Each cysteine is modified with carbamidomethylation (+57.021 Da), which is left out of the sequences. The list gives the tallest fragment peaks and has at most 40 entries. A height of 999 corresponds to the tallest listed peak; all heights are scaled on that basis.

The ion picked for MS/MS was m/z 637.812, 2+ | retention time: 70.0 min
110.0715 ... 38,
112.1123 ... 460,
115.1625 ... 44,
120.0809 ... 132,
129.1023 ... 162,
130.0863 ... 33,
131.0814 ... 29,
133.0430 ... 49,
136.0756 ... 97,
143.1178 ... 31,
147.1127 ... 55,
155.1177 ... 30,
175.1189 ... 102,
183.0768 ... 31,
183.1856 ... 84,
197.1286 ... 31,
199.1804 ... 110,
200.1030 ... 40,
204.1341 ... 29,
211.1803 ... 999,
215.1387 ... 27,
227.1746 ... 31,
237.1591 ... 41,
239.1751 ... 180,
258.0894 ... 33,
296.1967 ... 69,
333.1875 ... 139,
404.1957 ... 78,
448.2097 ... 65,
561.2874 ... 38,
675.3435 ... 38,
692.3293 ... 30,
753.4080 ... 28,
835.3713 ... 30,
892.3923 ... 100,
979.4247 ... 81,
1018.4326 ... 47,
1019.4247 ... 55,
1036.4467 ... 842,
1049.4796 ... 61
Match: [+26.0157]-VIGSGCNLDSAR [75%]
Ion assignments:
175.12	y1
333.19	y3
448.21	y4
675.34	y6
835.37	y7
892.39	y8
979.42	y9
1036.45	y10
239.18	b2
296.20	b3
1018.43	y10-18
1019.42	y10-17
211.18	a2
133.04	Imm-C(cam)

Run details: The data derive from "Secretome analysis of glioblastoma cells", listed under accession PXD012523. Derived from Homo sapiens. Experimental condition: strain: LN308 glioblastoma cell line; material: conditioned medium (secretome); medium: serum-free DMEM; extract: ethanol-precipitated proteins, tryptic digest. Cleavage enzyme: trypsin. Measured on Q Exactive (HCD).